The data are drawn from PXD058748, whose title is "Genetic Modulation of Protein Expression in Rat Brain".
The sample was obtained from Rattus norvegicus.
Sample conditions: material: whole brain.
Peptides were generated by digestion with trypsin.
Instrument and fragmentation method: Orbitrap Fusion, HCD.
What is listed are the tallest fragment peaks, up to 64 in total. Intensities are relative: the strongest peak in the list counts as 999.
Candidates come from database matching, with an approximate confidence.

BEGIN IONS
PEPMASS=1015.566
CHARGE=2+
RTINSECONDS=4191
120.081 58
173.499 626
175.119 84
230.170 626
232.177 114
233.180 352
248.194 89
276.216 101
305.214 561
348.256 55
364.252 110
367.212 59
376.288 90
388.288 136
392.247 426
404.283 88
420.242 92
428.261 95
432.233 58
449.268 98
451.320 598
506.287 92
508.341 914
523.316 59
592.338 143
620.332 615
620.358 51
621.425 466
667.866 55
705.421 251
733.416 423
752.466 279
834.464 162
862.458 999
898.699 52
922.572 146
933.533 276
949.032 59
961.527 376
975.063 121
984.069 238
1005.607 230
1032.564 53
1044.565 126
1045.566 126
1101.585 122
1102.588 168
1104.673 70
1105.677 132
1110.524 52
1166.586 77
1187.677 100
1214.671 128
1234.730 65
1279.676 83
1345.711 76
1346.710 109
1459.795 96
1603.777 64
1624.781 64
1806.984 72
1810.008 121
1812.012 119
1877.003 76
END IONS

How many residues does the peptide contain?
It has 14 residues.

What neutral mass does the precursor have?
Multiplying (m/z − 1.00728) by 2 gives a neutral mass of 2029.117 Da.

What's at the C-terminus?
It is lysine (K).

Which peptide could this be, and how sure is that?
1. [TMTpro]-SGGNLEVM[Oxidation]GLMLGK[TMTpro] 0.99

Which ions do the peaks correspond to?
451.32 = y1 +K[TMTpro], 508.34 = y2 +G, 621.43 = y3 +L, 752.47 = y4 +M, 922.57 = y6 +GL, 392.25 = b1 +[TMTpro]-S, 449.27 = b2 +G, 506.29 = b3 +G, 620.33 = b4 +N, 733.42 = b5 +L, 862.46 = b6 +E, 961.53 = b7 +V, 1005.61 = y7-CH4SO, 1104.67 = y8-CH4SO, 1044.57 = b8-CH4SO, 1101.59 = b9-CH4SO, 1214.67 = b10-CH4SO, 1345.71 = b11-CH4SO, 364.25 = a1, 592.34 = a4, 705.42 = a5, 834.46 = a6, 933.53 = a7, 305.21 = cleaved tag, 1045.57 = b8-CH4SO isotope, 1346.71 = b11-CH4SO isotope

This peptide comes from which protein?
COP9 signalosome complex subunit 5 (Cops5, F7EUU4), residues 126 to 139.

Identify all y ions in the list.
y1, y2, y3, y4 and y6.

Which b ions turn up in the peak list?
b1, b2, b3, b4, b5, b6 and b7.

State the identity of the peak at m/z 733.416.
m/z 733.416 corresponds to b5, i.e. the first 5 residues (SGGNL), charge 1+.